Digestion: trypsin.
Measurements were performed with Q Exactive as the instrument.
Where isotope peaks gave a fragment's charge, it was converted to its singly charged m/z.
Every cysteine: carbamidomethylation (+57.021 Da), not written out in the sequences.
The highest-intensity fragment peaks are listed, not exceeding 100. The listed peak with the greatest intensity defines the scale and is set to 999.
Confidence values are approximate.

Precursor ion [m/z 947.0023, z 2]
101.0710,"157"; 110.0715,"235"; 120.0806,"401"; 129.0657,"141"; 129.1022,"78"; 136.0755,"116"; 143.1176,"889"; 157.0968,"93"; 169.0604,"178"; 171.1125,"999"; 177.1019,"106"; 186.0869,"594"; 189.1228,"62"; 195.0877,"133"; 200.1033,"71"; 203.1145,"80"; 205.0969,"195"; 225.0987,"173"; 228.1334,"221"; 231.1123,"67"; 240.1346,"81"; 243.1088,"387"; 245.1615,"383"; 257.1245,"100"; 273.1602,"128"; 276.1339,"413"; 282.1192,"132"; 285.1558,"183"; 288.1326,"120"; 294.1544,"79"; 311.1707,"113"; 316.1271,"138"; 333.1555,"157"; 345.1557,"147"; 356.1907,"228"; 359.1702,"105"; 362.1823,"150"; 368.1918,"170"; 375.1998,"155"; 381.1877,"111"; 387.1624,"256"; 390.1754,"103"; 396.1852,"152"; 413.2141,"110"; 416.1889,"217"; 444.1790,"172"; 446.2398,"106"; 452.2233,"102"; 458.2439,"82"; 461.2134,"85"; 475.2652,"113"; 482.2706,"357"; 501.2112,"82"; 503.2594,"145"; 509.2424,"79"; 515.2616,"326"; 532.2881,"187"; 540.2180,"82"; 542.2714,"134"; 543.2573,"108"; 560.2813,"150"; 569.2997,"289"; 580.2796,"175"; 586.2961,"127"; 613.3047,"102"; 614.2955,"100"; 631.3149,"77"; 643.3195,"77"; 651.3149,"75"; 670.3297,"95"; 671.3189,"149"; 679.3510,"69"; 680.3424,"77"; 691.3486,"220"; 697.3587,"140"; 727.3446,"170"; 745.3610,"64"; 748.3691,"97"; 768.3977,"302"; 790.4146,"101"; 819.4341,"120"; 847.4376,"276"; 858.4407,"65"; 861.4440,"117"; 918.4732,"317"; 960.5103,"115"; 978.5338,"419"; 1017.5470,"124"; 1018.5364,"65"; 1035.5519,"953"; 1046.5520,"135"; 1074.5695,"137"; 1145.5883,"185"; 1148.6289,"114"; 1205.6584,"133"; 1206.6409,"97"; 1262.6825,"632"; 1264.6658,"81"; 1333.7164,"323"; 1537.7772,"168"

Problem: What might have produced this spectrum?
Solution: AVGQGFAGGLGPLAQSHGVAV
Conf.: 99%

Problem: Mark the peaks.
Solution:
b2 171.11
y11 1035.55
a2 143.12
y14 1262.68
internal GQ 186.09
y10 978.53
internal GFA 276.13
imm F 120.08
internal GQG 243.11
y5 482.27
y15 1333.72
y8 768.40
y6 569.30
imm H 110.07
b4 356.19
b3 228.13
internal GF 205.10
a6 532.29
internal VGQ 285.16
internal SH 225.10
b9-H2O 727.34
internal QGF 333.16
imm Q 101.07
b5-NH3 396.19
b6 560.28
b8-NH3 671.32
internal AG 129.07
y7 697.36
b6-H2O 542.27
internal HG 195.09
y13 1205.66
internal SHG 282.12
y11-H2O 1017.55
y12 1148.63
internal SHGV 381.19
b5 413.21
b6-NH3 543.26
internal GF-CO 177.10
internal GQGF 390.18
b7-H2O 613.30
b7-NH3 614.30
b8-H2O 670.33
internal VG 157.10
internal HGV 294.15
internal VG-CO 129.10
b7 631.31
internal AQ 200.10
y7-H2O 679.35
b10 858.44
y11-NH3 1018.54
b9 745.36
y2 189.12

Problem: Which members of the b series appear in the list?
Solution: b2, b3, b4, b5, b6, b7, b9 and b10.